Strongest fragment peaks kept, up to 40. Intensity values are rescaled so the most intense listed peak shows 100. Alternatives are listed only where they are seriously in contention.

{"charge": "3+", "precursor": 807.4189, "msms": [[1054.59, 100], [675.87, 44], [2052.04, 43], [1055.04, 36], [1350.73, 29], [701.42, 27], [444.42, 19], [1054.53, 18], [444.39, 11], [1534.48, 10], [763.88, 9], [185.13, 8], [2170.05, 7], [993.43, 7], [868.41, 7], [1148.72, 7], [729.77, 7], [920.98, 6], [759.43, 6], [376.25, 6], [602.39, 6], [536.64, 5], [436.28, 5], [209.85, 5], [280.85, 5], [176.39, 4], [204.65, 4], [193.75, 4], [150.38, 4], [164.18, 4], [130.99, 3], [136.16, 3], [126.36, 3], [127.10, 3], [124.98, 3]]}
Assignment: LAQGPGGGETTTPAGAPQQPEVTKK
Confidence: high, 90%
Precursor mass error: +0.2 ppm | Matched intensity: 51% | Protein: Large ribosomal subunit protein eL19z (RPL19B, Q9LUQ6) | Taxon: Arabidopsis thaliana | Observed mass: 2419.235 Da
Ions assigned:
185.13	b(2)
376.25	y(3)
675.87	y(13)++
701.42	y(6)
868.41	b(10)
1054.53	y(22)++
1054.59	y(9)
1350.73	y(13)

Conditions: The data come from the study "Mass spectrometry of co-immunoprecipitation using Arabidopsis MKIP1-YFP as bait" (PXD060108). The sample was sourced from Arabidopsis thaliana. Experimental condition: strain: Col-0; extract: anti-YFP co-immunoprecipitate. The protein sample was treated with trypsin for digestion. For these measurements the instrument was Q Exactive. The peak lists were processed by MaxQuant, which moves fragments of known charge to their 1+ m/z.